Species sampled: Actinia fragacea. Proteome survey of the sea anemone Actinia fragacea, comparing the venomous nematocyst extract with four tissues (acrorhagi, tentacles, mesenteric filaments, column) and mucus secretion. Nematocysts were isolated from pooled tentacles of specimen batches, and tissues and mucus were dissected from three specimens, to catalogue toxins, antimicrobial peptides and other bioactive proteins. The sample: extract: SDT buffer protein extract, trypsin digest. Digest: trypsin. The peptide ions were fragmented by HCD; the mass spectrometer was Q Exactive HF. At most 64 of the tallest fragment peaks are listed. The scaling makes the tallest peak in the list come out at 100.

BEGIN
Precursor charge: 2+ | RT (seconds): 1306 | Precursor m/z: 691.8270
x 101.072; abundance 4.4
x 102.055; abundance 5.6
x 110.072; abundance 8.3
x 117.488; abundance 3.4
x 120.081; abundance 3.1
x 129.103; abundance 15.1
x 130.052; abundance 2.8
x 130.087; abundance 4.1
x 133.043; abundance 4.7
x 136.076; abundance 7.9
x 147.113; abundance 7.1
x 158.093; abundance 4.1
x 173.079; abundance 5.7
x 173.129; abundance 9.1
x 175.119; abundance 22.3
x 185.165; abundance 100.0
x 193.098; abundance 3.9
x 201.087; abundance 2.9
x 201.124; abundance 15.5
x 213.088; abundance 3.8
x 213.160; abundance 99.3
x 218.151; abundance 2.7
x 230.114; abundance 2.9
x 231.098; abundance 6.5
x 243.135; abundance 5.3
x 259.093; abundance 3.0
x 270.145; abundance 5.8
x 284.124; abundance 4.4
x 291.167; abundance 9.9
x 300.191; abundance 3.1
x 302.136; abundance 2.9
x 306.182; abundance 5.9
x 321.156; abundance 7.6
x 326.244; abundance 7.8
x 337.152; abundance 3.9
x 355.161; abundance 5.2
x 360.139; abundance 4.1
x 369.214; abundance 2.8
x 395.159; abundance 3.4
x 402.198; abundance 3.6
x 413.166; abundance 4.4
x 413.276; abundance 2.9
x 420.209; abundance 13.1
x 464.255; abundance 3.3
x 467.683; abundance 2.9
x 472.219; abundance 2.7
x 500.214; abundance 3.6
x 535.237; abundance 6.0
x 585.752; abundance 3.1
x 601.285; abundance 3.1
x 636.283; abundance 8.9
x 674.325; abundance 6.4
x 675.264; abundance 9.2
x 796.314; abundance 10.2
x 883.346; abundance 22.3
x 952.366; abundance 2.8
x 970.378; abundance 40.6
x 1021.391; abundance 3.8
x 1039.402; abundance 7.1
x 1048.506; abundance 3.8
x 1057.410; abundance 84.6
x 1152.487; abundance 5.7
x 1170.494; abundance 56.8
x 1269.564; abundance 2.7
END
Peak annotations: 147.113 is y1, 291.167 is y3, 420.209 is y4, 535.237 is y5, 636.283 is y6, 796.314 is y7, 883.346 is y8, 970.378 is y9, 1057.410 is y10, 1170.494 is y11, 585.752 is y11²⁺, 1269.564 is y12, 213.160 is b2, 326.244 is b3, 413.276 is b4, 129.103 is y1-H2O, 130.087 is y1-NH3, 402.198 is y4-H2O, 952.366 is y9-H2O, 1039.402 is y10-H2O, 1152.487 is y11-H2O, 185.165 is a2, 173.129 is IS-CO internal, 201.124 is IS internal, 300.191 is VIS internal, 102.055 is imm E, 133.043 is imm C(cam)
Peptide matches: {"LVISSSC[Carbamidomethyl]TDEGSK": 0.99}
Mods: carbamidomethylation on C7
Precursor error: -0.0 ppm
Share of listed intensity explained: 75%
Bond coverage: 11 of 12
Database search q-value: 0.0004
Neutral mass: 1381.639 Da
Order taken from the database: G11-S12